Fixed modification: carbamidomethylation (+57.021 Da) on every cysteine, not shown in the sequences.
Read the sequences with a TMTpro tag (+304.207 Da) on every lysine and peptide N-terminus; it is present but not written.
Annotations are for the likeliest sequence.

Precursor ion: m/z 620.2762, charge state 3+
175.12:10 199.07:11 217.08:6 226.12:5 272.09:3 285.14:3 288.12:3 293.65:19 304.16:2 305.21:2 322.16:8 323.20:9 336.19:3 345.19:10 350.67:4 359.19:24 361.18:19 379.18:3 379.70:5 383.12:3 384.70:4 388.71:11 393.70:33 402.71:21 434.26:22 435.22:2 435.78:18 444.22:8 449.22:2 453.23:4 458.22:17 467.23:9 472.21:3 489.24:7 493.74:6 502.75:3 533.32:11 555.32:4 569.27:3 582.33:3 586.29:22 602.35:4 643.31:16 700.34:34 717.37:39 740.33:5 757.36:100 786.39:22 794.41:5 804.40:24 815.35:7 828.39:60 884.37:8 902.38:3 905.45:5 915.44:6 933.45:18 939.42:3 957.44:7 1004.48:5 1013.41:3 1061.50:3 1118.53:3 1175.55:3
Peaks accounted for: [(175.12, "y1"), (304.16, "y2"), (361.18, "y3"), (489.24, "y4"), (586.29, "y5"), (293.65, "y5++"), (643.31, "y6"), (322.16, "y6++"), (350.67, "y7++"), (757.36, "y8"), (379.18, "y8++"), (828.39, "y9"), (957.44, "y10"), (434.26, "b1"), (533.32, "b2"), (815.35, "b4"), (902.38, "b5"), (472.21, "y4-NH3"), (569.27, "y5-NH3"), (285.14, "y5-NH3++"), (740.33, "y8-NH3"), (939.42, "y10-H2O"), (602.35, "b3-H3PO4"), (717.37, "b4-H3PO4"), (804.40, "b5-H3PO4"), (884.37, "b5-H2O"), (933.45, "b6-H3PO4"), (1013.41, "b6-H2O"), (1004.48, "b7-H3PO4"), (1061.50, "b8-H3PO4"), (1118.53, "b9-H3PO4"), (1175.55, "b10-H3PO4"), (199.07, "internal-SE-H2O"), (217.08, "internal-SE"), (226.12, "internal-PQ"), (288.12, "internal-SEA"), (305.21, "cleaved tag")]
Candidate: EVS[Phospho]DSEAGGGPQGER 99%
Theoretical neutral mass: 1857.8067 Da
Error: +0.1 ppm
Intensity explained: 63%
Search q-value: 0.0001
Source protein: HIRA-interacting protein 3 (HIRIP3, Q9BW71)
Protein positions: 368-382
Precursor neutral mass: 1857.807 Da

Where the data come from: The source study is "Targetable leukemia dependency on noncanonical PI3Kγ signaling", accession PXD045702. The sample was prepared from Homo sapiens. Protease used: trypsin. Instrument = Orbitrap Fusion Lumos; fragmentation = HCD.